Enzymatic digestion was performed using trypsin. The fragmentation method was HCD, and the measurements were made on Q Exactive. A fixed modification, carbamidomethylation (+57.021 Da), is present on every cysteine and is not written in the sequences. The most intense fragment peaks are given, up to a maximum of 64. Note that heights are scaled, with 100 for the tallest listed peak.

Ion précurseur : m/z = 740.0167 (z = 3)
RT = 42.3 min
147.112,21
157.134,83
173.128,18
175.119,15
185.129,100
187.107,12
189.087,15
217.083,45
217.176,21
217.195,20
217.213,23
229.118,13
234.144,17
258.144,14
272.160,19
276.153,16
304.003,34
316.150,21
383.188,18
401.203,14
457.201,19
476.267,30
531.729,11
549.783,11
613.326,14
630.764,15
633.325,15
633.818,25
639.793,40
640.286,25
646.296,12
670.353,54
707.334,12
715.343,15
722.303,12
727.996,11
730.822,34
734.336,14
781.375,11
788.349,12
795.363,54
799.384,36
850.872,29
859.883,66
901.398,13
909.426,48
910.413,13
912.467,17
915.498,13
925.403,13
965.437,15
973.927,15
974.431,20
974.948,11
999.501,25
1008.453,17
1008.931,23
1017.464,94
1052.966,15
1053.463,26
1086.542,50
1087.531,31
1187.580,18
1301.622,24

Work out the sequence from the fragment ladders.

The 3+ precursor at m/z 740.0167 corresponds to a neutral mass of 2217.028 Da.

y ions in order from the C-terminus, measured from water plus a proton (19.018):
y1 147.112: +128.094 = K
y2 276.153: +129.041 = E
y4 476.267: +200.114 = perhaps L/I + S, or T + V (order unknown)
y5 613.326: +137.059 = H
y6 670.353: +57.027 = G
y7 799.384: +129.031 = E
y8 912.467: +113.083 = L/I
y9 999.501: +87.034 = S
y10 1086.542: +87.041 = S
y11 1187.580: +101.038 = T
y12 1301.622: +114.042 = N
Final y -> MH+: 916.41 = an unread stretch

b ladder as read from the N-terminus, with a proton (1.007) as the base:
b2 185.129: +184.122 = perhaps A + L/I (order unknown)
b3 272.160: +87.031 = S
b4 401.203: +129.043 = E

Joining the ladders at b 401.203 and y 1301.622: 516.22 = an unread stretch

The steps fix [184.122]SE[516.22]NTSSLEGH[200.114]EK, where a mass stands for residues that they leave open. Any L could be I.

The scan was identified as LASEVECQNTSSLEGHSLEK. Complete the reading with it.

LA accounts for the 184.122 gap (calc. 184.121).
VEC[Carbamidomethyl]Q accounts for the 516.22 gap (calc. 516.200).
SL accounts for the 200.114 gap (calc. 200.116).
Whole peptide: calculated 2217.022 Da, measured 2217.028.

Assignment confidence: confident
Fragment annotation: 147.112 is y1, 157.134 is a2, 185.129 is b2, 189.087 is TS internal, 229.118 is EV internal, 258.144 is y2-H2O, 272.160 is b3, 276.153 is y2, 316.150 is SEV internal, 383.188 is b4-H2O, 401.203 is b4, 476.267 is y4, 613.326 is y5, 670.353 is y6, 715.343 is y13++, 734.336 is precursor-NH3+++, 781.375 is y7-H2O, 795.363 is y14++, 799.384 is y7, 850.872 is y15-H2O++, 859.883 is y15++, 909.426 is y16++, 912.467 is y8, 965.437 is y17-NH3++, 973.927 is y17++, 974.431 is y17++ M+1, 999.501 is y9, 1008.453 is y18-H2O++, 1008.931 is y18-NH3++, 1017.464 is y18++, 1052.966 is y19++, 1053.463 is y19++ M+1, 1086.542 is y10, 1187.580 is y11, 1301.622 is y12